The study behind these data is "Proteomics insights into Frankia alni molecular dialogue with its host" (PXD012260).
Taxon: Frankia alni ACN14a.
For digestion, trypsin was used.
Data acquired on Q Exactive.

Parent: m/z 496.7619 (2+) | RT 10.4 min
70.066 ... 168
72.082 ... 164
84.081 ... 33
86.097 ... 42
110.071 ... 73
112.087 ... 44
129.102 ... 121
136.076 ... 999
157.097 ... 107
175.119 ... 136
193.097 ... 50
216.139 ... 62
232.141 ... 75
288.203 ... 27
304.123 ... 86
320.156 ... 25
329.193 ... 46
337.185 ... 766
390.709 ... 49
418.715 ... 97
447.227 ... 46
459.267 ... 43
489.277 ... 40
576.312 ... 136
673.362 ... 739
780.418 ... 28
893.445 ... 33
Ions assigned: 175.119 is y1 +R | 232.141 is y2 +G | 489.277 is y4 +KE | 576.312 is y5 +S | 673.362 is y6 +P | 337.185 is y6++ | 418.715 is y7++ +Y | 893.445 is y8 +G | 447.227 is y8++ | 157.097 is b2 +VG | 320.156 is b3 +Y | 129.102 is a2 | 70.066 is immonium P | 72.082 is immonium V | 84.081 is immonium K-NH3 | 112.087 is immonium R-NH3 | 136.076 is immonium Y
Suggested sequence: VGYPSKEGR
Estimated confidence: high
Modified residues: none; Elemental formula: C43H69N13O14; Intensity explained: 88%; Backbone bonds with an ion: 7 of 8; From protein: AAA+ ATPase domain-containing protein (FRAAL5675, Q0RE07); Position in protein: 441-449; Neutral mass: 991.509 Da; Residues whose order the peaks leave open: K6-E7